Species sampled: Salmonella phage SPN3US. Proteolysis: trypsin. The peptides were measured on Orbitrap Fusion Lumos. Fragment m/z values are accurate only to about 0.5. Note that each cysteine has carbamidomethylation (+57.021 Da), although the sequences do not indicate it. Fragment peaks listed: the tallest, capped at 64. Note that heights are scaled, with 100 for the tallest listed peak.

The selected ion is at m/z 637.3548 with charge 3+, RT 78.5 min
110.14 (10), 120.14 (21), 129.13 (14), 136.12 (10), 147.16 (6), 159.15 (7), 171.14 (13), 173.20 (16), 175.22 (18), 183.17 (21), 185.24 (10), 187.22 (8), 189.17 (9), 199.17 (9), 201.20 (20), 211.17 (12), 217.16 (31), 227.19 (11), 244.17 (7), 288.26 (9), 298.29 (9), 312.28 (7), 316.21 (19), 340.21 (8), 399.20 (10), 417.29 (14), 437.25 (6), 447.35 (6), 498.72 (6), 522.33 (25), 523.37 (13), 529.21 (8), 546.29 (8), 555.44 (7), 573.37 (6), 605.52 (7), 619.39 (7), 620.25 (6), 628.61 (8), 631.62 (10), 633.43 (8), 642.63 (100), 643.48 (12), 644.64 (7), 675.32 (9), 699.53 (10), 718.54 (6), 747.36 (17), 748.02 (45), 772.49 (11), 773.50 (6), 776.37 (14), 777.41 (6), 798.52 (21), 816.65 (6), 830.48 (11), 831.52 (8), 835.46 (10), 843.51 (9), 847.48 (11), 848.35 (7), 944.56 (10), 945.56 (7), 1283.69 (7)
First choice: TDVTPLPELTAHLPLHR
How sure: 0.99
PTMs: none | Chemical formula: C86H140N24O25 | Observed mass: 1909.043 Da
Explained peaks:
110.14 10 H immonium
120.14 21 n/a
129.13 14 n/a
136.12 10 n/a
147.16 6 n/a
159.15 7 n/a
171.14 13 n/a
173.20 16 n/a
175.22 18 y1
183.17 21 n/a
185.24 10 n/a
187.22 8 n/a
189.17 9 a2
199.17 9 b2-H2O
201.20 20 n/a
211.17 12 n/a
217.16 31 b2
227.19 11 n/a
244.17 7 n/a
288.26 9 a3
298.29 9 b3-H2O
312.28 7 y2
316.21 19 b3
340.21 8 n/a
399.20 10 b4-H2O
417.29 14 b4
437.25 6 n/a
447.35 6 n/a
498.72 6 y13³⁺
522.33 25 y4
523.37 13 n/a
529.21 8 n/a
546.29 8 n/a
555.44 7 n/a
573.37 6 n/a
605.52 7 n/a
619.39 7 n/a
620.25 6 n/a
628.61 8 n/a
631.62 10 prec-H2O³⁺
633.43 8 y11-H2O²⁺
642.63 100 y11²⁺
643.48 12 n/a
644.64 7 n/a
675.32 9 n/a
699.53 10 n/a
718.54 6 n/a
747.36 17 y13²⁺
748.02 45 n/a
772.49 11 y6
773.50 6 y6 iso1
776.37 14 n/a
777.41 6 n/a
798.52 21 n/a
816.65 6 n/a
830.48 11 n/a
831.52 8 n/a
835.46 10 b8-H2O
843.51 9 y7
847.48 11 y15²⁺
848.35 7 n/a
944.56 10 y8
945.56 7 y8 iso1
1283.69 7 y11